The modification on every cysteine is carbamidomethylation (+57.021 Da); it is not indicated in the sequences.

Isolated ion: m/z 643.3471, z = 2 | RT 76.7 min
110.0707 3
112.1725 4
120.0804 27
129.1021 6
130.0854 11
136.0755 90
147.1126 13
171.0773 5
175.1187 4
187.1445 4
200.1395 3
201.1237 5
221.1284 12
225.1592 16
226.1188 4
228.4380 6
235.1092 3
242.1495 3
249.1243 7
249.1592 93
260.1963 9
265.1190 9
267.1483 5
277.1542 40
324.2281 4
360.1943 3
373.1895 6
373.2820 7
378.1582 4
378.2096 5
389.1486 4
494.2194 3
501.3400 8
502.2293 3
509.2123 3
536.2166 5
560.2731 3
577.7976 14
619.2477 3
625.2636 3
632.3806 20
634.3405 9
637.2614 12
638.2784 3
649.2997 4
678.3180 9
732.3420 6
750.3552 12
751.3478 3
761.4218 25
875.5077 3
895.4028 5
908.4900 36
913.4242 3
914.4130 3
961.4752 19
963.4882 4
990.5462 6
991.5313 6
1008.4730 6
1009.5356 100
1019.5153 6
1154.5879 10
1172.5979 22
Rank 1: IYTFEMQIIK (firm)
Calculated monoisotopic mass: 1284.6788 Da
Precursor error: +0.7 ppm
Matched intensity: 77%
Cleavages seen: 9 of 9
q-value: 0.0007
Protein match: Myosin binding protein C1 (Mybpc1, A0A0G2JUE5)
Taxon: Rattus norvegicus
Order not shown by the fragments: none
What each peak is:
  120.08 immonium F
  129.10 y1-H2O
  130.09 y1-NH3
  136.08 immonium Y
  147.11 y1
  221.13 internal-TF-CO
  242.15 internal-QI
  249.12 internal-TF
  249.16 a2
  260.20 y2
  265.12 internal-YT
  277.15 b2
  360.19 b3-H2O
  373.19 internal-MQI
  373.28 y3
  389.15 internal-EMQ
  501.34 y4
  502.23 internal-EMQI
  536.22 internal-FEMQ
  577.80 y9-H2O²⁺
  632.38 y5
  634.34 precursor-H2O²⁺
  761.42 y6
  895.40 b7-H2O
  908.49 y7
  991.53 y8-H2O
  1008.47 b8-H2O
  1009.54 y8
  1154.59 y9-H2O
  1172.60 y9

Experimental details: Taxon: Rattus norvegicus. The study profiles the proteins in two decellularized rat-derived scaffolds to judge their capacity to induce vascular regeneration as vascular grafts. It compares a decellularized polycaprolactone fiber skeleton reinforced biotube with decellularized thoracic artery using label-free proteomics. Peptides were generated by digestion with trypsin. How were the spectra acquired? On Orbitrap Fusion, using HCD.